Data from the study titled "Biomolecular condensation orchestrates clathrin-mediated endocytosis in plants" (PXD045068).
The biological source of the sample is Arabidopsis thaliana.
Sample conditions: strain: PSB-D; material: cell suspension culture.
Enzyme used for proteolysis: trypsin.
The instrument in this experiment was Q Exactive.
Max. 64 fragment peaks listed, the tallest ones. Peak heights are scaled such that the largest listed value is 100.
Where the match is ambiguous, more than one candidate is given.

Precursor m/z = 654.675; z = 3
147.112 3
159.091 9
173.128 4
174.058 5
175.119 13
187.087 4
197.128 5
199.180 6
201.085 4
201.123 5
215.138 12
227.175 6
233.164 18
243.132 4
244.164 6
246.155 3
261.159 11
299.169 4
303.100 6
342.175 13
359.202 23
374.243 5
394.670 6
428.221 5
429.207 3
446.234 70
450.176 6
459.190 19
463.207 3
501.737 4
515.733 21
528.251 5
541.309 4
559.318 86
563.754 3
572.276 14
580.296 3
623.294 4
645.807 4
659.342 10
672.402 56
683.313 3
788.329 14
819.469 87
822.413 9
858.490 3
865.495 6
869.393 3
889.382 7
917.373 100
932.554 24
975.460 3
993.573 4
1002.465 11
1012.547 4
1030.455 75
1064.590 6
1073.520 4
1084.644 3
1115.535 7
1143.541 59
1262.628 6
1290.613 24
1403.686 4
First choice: NREQMEEILFLLSPSR (very strong, 99%)
PTMs: none | Formula: C85H140N24O27S | Theoretical neutral mass: 1961.0040 Da | Matched intensity: 85% | Bond coverage: 10 of 15 | Order not fixed by the main ion series: N1-Q4, M5-E6, P14-S15
Fragment ions: internal LS-CO (173.128), y1 (175.119), internal IL-CO (199.180), internal LS (201.123), internal EI-CO (215.138), internal IL (227.175), internal LF-CO (233.164), internal EI (243.132), internal LF (261.159), y3-NH3 (342.175), y3 (359.202), internal ILF (374.243), b6²⁺ (394.670), y4-H2O (428.221), y4-NH3 (429.207), y4 (446.234), b7²⁺ (459.190), b8²⁺ (515.733), b4 (528.251), y5-H2O (541.309), y5 (559.318), b9²⁺ (572.276), b10²⁺ (645.807), y6 (672.402), b6 (788.329), y7 (819.469), a7 (889.382), b7 (917.373), y8 (932.554), a8 (1002.465), b8 (1030.455), b9 (1143.541), b10 (1290.613), b11 (1403.686)